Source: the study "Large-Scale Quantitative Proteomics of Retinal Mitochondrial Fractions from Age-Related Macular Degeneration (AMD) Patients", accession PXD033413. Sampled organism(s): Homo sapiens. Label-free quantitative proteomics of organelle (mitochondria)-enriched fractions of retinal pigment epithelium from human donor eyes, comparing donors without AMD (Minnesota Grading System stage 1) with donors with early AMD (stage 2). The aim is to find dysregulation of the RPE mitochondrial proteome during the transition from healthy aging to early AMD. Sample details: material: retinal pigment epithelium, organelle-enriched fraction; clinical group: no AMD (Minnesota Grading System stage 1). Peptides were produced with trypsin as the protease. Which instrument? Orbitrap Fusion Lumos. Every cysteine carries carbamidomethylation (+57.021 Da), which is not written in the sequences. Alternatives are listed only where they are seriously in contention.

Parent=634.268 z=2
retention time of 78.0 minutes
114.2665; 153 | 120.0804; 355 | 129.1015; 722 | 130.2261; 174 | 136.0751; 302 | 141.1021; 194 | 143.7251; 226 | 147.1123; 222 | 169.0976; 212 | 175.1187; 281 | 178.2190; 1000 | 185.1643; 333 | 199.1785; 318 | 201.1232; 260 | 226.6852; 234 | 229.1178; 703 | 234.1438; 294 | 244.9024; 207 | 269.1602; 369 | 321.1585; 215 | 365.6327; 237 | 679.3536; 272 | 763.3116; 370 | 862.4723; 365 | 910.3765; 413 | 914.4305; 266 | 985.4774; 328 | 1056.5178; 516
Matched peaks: 269.16 (y2); 763.31 (y6); 910.38 (y7); 229.12 (b2); 201.12 (a2); 120.08 (immonium F)
Proposed sequence: IDEFESMM(ox)HL
Confidence in the match: about even
Lower-ranked matches: IDEFESM(ox)MHL, about even
The peaks do not settle the modification site.
Organism: Homo sapiens